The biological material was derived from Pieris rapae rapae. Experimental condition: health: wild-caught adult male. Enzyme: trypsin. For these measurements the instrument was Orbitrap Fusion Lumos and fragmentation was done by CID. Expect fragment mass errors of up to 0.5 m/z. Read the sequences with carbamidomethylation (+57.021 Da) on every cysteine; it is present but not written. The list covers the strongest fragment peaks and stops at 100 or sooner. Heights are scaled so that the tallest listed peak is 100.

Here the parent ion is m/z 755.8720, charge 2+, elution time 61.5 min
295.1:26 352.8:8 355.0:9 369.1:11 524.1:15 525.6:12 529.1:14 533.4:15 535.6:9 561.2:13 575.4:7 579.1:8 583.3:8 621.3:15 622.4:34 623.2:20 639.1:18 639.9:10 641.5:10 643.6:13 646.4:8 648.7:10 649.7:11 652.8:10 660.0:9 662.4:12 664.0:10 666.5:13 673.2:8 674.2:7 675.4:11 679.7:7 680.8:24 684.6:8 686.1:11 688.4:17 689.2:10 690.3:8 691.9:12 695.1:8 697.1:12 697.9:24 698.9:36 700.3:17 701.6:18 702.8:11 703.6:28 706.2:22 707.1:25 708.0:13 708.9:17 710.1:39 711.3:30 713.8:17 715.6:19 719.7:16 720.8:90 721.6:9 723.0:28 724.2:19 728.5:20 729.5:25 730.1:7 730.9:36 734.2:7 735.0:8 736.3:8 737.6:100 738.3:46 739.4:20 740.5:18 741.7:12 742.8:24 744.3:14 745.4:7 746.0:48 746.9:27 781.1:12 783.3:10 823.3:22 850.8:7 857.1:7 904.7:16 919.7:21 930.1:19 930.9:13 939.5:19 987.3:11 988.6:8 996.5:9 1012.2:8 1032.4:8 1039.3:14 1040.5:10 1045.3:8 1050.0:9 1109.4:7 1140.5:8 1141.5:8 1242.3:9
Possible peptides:
1. LGVTTSEIADGYER: 0.90
Modified residues: none | Formula: C64H103N17O25 | Monoisotopic mass: 1509.7311 Da | Intensity explained: 10% | Backbone bonds with an ion: 6 of 13 | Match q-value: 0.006 | Precursor neutral mass: 1509.729 Da
Fragment ions: y4 at 524.1, y5-H2O or y11(2+) at 621.3, y5 at 639.1, b7 at 688.4, y6 at 710.1, y7 at 823.3, y9 at 1039.3, y9 iso1 at 1040.5, y10 at 1140.5